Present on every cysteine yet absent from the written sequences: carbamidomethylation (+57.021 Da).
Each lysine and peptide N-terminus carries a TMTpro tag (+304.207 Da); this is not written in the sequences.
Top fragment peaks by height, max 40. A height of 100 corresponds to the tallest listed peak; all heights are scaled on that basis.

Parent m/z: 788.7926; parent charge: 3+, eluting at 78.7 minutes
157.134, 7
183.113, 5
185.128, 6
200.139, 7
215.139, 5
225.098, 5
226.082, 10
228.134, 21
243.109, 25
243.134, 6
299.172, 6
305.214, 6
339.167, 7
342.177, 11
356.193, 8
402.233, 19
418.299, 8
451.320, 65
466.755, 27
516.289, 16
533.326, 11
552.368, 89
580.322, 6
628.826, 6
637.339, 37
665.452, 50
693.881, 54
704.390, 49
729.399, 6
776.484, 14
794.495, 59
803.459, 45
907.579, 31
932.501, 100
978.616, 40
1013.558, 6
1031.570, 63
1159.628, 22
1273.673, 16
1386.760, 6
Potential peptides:
1) LDGNVEVQNIAIELTK (99%)
Elemental formula: C92[13C]14H180N22[15N]4O33
Mass error: +0.1 ppm
Explained intensity: 80%
Backbone bonds with an ion: 14 of 15
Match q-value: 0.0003
Protein match: Intermembrane lipid transfer protein VPS13C (Vps13c, Q8BX70)
Protein's organism: Mus musculus
Residues the ladder does not order: G3-N4
Peak assignments: 157.134 (int IA-CO) | 185.128 (int IA) | 200.139 (int VQ-CO) | 215.139 (int LT) | 228.134 (int VQ) | 243.109 (int QN) | 243.134 (int IE) | 299.172 (int NIA) | 305.214 (tag ion) | 342.177 (int VQN) | 356.193 (int QNI) | 418.299 (b1) | 451.320 (y1) | 533.326 (b2) | 552.368 (y2) | 665.452 (y3) | 704.390 (b4) | 776.484 (y4-H2O) | 794.495 (y4) | 803.459 (b5) | 907.579 (y5) | 932.501 (b6) | 978.616 (y6) | 1013.558 (b7-H2O) | 1031.570 (b7) | 1159.628 (b8) | 1273.673 (b9) | 1386.760 (b10)

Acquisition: The sample analysed here came from Mus musculus. Streptavidin bead enrichment of biotinylated proteins, on-bead trypsin digestion, TMTpro labelling, pooling, high-pH reversed-phase fractionation (6 or 12 fractions); nanoLC on Accucore C18 with FAIMS on Orbitrap Exploris 480 or Ascend, HCD MS2. Conditions of this sample: extract: streptavidin-enriched biotinylated proteins; fraction: fraction 6. Digestion enzyme: trypsin. Fragmented by HCD.